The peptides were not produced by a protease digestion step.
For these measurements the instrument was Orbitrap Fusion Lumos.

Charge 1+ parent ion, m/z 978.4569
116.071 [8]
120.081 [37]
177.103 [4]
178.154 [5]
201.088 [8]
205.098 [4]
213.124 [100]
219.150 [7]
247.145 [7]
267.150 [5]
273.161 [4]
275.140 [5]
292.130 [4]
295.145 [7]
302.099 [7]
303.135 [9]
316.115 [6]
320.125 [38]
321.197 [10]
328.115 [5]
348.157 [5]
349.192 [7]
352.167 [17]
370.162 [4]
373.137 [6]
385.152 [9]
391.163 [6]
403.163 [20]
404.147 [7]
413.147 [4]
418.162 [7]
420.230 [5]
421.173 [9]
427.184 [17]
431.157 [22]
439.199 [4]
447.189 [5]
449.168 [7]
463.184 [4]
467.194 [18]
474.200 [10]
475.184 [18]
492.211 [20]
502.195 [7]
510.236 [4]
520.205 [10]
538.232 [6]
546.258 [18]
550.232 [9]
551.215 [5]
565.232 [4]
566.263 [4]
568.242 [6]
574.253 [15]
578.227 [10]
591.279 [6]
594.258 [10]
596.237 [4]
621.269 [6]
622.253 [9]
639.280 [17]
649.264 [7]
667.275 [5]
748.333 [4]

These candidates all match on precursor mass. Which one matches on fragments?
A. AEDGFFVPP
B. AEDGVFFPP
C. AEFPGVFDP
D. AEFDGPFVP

Answer: A
Count of matched b and y ions: 7 for A, 5 for B, 3 for C and 5 for D.

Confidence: 99%
Peak identities:
116.071 y1
213.124 y2
201.088 b2
316.115 b3
373.137 b4
520.205 b5
667.275 b6
502.195 b5-H2O
649.264 b6-H2O
748.333 b7-H2O
492.211 a5
639.280 a6
302.099 internal EDG
320.125 internal DGF
352.167 internal GFF
449.168 internal EDGF
467.194 internal DGFF
120.081 immonium F